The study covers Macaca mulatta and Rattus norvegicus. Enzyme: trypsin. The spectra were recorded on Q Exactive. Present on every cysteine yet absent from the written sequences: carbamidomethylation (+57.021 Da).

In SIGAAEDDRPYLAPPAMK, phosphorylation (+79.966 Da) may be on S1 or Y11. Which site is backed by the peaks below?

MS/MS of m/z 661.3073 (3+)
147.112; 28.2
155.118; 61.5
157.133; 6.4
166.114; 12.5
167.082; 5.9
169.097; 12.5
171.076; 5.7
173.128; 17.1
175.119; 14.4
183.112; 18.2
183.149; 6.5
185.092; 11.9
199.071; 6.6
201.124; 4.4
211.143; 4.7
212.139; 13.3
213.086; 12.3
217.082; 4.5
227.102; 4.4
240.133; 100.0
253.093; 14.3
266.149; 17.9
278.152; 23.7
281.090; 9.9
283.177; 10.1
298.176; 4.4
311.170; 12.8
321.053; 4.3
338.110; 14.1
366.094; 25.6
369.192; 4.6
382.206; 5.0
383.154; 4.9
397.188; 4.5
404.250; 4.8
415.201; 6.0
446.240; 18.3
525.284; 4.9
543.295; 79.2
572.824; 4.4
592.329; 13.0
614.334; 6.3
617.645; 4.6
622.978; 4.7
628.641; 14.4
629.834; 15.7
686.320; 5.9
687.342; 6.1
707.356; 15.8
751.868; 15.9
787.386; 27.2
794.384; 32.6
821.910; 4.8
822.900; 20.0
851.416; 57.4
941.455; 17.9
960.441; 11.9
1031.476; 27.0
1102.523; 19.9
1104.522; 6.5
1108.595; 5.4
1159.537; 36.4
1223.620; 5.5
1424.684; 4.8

Ion evidence (y14^2 at 787.386, y15^2 at 822.900 and y16^2 at 851.416) fits S1, not Y11. The modified site is S1, giving S(+79.97)IGAAEDDRPYLAPPAMK.

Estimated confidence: 0.99
Peak annotations: 147.112: y1 | 169.097: internal AP | 183.112: b2-H3PO4 | 240.133: b3-H3PO4 | 253.093: a2 | 266.149: internal APP | 278.152: y2 | 281.090: b2 | 311.170: b4-H3PO4 | 338.110: b3 | 382.206: b5-H3PO4 | 397.188: internal PPAM | 446.240: y4 | 543.295: y5 | 614.334: y6 | 628.641: p-H3PO4^3 | 629.834: y11^2 | 687.342: y12^2 | 751.868: y13^2 | 787.386: y14^2 | 822.900: y15^2 | 851.416: y16^2